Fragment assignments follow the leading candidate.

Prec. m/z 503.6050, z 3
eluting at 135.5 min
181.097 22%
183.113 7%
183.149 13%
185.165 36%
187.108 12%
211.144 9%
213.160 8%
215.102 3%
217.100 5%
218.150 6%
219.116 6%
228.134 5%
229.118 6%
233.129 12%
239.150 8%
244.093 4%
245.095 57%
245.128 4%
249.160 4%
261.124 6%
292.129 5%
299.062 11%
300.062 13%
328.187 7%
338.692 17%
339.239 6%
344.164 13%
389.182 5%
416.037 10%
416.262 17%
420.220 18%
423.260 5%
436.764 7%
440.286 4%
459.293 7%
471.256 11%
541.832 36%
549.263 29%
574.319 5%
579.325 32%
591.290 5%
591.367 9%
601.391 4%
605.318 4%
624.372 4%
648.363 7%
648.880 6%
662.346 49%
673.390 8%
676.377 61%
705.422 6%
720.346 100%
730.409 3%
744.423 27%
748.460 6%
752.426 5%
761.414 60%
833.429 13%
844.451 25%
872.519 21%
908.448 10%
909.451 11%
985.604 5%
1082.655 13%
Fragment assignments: 239.150: b2-NH3; 338.692: y5++; 389.182: PYQ internal; 416.262: y3; 579.325: y4; 605.318: b4; 676.377: y5; 720.346: b5; 833.429: b6
Top candidate: VRYWDLPYQIR
Estimated probability: 0.99
Next best: none close
Modifications: none
Formula: C72H105N19O17
Calculated mass: 1507.7936 Da
Matched intensity: 27%
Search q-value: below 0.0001
Source protein: Uncharacterized protein (CT1305, Q8KCV5)
Measured neutral mass: 1507.793 Da
Likely co-fragmented peptide: VLDVPLKAVDQLAK [z=3] - 213.160: b2; 218.150: y2; 328.187: b3; 459.293: y4; 574.319: y5; 673.390: y6; 744.423: y7; 872.519: y8; 985.604: y9; 1082.655: y10

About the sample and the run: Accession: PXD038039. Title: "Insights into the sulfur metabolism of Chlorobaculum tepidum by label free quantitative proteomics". Species sampled: Chlorobaculum tepidum TLS. Recorded for this sample: material: whole cell lysate; time: 40 hours post incubation. Enzyme: trypsin. For these spectra the fragmentation method was HCD.